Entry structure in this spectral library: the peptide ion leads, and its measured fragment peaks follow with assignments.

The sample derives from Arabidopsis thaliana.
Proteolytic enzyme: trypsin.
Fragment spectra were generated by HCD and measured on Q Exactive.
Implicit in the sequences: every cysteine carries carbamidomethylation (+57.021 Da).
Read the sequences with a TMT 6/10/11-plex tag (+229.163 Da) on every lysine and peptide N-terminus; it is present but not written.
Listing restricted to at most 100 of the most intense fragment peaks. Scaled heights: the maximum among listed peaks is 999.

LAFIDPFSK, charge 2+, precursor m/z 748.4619
113.600 37
120.082 191 (imm F)
146.247 40
159.094 91
172.228 37
175.121 52
177.108 41
188.163 54
226.720 754
230.173 632 (whole tag)
248.184 111
315.264 134 (a1)
343.259 260 (b1)
376.281 312 (y1)
386.302 48 (a2)
397.336 39
414.295 334 (b2)
463.316 131 (y2)
473.338 76
533.375 55 (a3)
561.367 260 (b3)
623.208 43
674.455 94 (b4)
707.440 999 (y4)
707.592 81
789.480 624 (b5)
822.465 116 (y5)
1153.650 59 (y8)
1339.791 97
1341.788 88
Match confidence: 99%

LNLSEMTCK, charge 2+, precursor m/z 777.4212
110.071 83
120.080 31
133.043 15 (imm C(cam))
136.075 44
155.418 16
157.131 17
159.094 16
173.149 44
175.118 62
175.155 46
176.159 66
186.151 56
188.138 17
188.158 71
197.127 17
200.140 26
226.698 24
226.729 144
228.133 36
229.164 20
230.169 999 (whole tag)
232.140 70
232.167 15
248.179 152
273.211 27
313.243 17
315.258 176 (a1)
343.252 235 (b1)
376.274 184 (y1)
379.182 17
429.300 34 (a2)
448.234 25
457.296 233 (b2)
463.309 23
470.221 16
477.324 22
480.220 24
498.212 22
517.283 20
536.304 119 (y2)
542.385 101 (a3)
562.379 24
570.380 103 (b3)
592.332 18
637.350 124 (y3)
649.357 16
657.408 71 (b4)
718.460 47
721.363 20
755.907 32
756.423 16
758.456 36 (a5)
759.455 39
768.399 91 (y4)
768.917 67 (parent-NH3++)
769.406 225
786.455 130 (b5)
787.458 149
833.496 29
834.472 15
838.373 16
890.498 18
897.430 41 (y5)
898.437 67
917.494 54 (b6)
918.491 83
975.531 17
984.466 113 (y6)
985.463 161
1018.541 37 (b7)
1019.538 47
1033.505 16
1058.603 33
1097.543 27 (y7)
1098.561 60
1099.548 55
1151.578 18
1179.573 44
1194.574 24 (y8-NH3)
1195.573 28 (y8-NH3 13C)
1196.574 39 (y8-NH3 13C2)
1197.574 64
1198.593 24
1211.603 44 (y8)
1212.591 170
1214.575 27
1223.559 17
1308.677 27
1325.680 80
1351.689 17
1353.685 18
1355.691 18
1362.671 23
1379.697 53
1380.703 62
1381.688 56
1382.712 61
1396.719 155
1397.714 344
1402.729 24
Match confidence: 99%

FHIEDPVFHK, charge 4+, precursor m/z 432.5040
110.073 999 (imm H)
110.082 58
116.072 41
120.083 476 (imm F)
131.333 33
136.077 65
156.080 41
169.136 248 (PV-CO internal)
197.132 126 (PV internal)
198.289 28
213.090 38 (DP internal)
215.144 36
218.427 32
226.700 58
226.730 209
230.174 499 (whole tag)
243.659 381
245.080 58 (ED internal)
247.202 32
257.144 47
257.175 436 (y2++)
257.206 41
257.656 119 (b2++)
257.682 61
257.906 31
314.196 33 (b3++)
314.703 45
324.124 53
330.713 137 (y3++)
331.711 57
343.137 32
349.247 155 (a1)
350.257 41 (a1 13C)
353.205 29
359.172 32
376.281 626 (y1)
377.238 348 (b1)
377.291 105 (y1 13C)
378.250 99
378.723 79 (b4++)
427.229 41 (b5-H2O++)
427.732 57
428.229 43
428.773 53 (y5++)
429.274 79
436.235 407 (b5++)
436.737 519
437.746 41
484.763 114 (b6++)
486.315 156 (a2)
486.787 37
487.311 69 (a2 13C)
513.344 377 (y2)
514.301 584 (b2)
516.320 96
542.315 36
544.340 58
660.413 203 (y3)
751.957 38
871.461 141 (b5)
872.470 160
Match confidence: 99%

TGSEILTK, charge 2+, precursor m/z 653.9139
110.073 33
120.082 27
148.457 22
173.152 52
175.122 51
175.159 52
176.162 72
186.155 42
188.162 71
226.703 149
226.735 173
230.151 16
230.174 999 (whole tag)
230.203 43
248.185 99
273.217 70
290.156 25
301.212 115
303.228 64 (a1)
331.223 101 (b1)
344.215 36
344.261 28
372.251 104
376.282 229 (y1)
388.250 27 (b2)
390.207 25
402.227 29
418.224 32
425.951 26
445.269 24
448.285 35
475.280 32 (b3)
476.281 33
477.332 146 (y2)
491.332 44
504.343 94
519.323 55
576.332 103 (a4)
583.882 37
590.416 121 (y3)
603.416 53
604.321 193 (b4)
622.889 118
627.373 49
631.899 36
632.404 158
645.407 143 (parent-NH3++)
655.893 44
689.409 44 (a5)
690.416 57
703.502 43 (y4)
704.506 74
705.380 144
706.394 59
717.407 120 (b5)
718.412 164
750.399 40
773.025 26
789.482 55
804.466 62
806.472 33
830.491 58 (b6)
831.498 163
832.525 34
833.540 30
864.433 37
868.559 32
888.537 31
914.538 26
932.541 104
936.548 57
950.542 67
976.593 40 (y7)
977.613 141
1007.602 43
1008.583 33
1077.665 35
1078.643 153
1132.672 83
1149.690 265
1150.684 589
Match confidence: 99%

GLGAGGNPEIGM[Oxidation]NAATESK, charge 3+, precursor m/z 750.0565
110.071 60
175.117 62
186.087 49 (NA internal)
199.106 94 (PE-CO internal)
226.705 290
226.736 255
227.103 197 (PE internal)
230.169 296 (whole tag)
248.180 91
326.145 48 (GGNP internal)
376.275 152 (y1)
457.296 53 (b3)
463.307 344 (y2)
483.247 60
483.741 50
528.332 115 (b4)
585.359 56 (b5)
592.343 223 (y3)
642.375 173 (b6)
693.397 343 (y4)
711.394 71
728.421 125 (a7)
743.379 65
756.417 999 (b7)
764.431 377 (y5)
835.473 149 (y6)
949.514 109 (y7)
954.523 94 (a9)
982.515 426 (b9)
1089.572 100 (y9-CH4SO)
1095.599 130 (b10)
1109.582 53
1152.621 66 (b11)
1341.712 64
Match confidence: 99%

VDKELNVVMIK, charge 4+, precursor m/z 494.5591
120.080 50
136.075 46
155.117 12
217.135 43
226.720 75
230.169 101 (whole tag)
376.274 292 (y1)
401.264 66 (b3++)
419.591 12
444.263 35 (b2)
451.788 40
465.285 33
465.784 264 (b4++)
489.358 203 (y2)
508.330 46
521.825 22
522.327 200 (b5++)
528.328 11
556.835 13
557.350 31
565.350 172
570.835 13 (b6-NH3++)
576.332 28
578.848 85 (y8-H2O++)
579.348 999 (b6++)
606.373 13
606.883 16
614.382 11
614.884 187
619.394 15
620.397 350 (y3)
628.384 16
628.882 226 (b7++)
664.419 16
670.408 13
678.418 45 (b8++)
714.433 13 (KELN internal)
719.463 43 (y4)
727.455 18
829.450 13
1000.569 22
1002.572 18
1073.648 12
1157.687 12 (b6)
Match confidence: 99%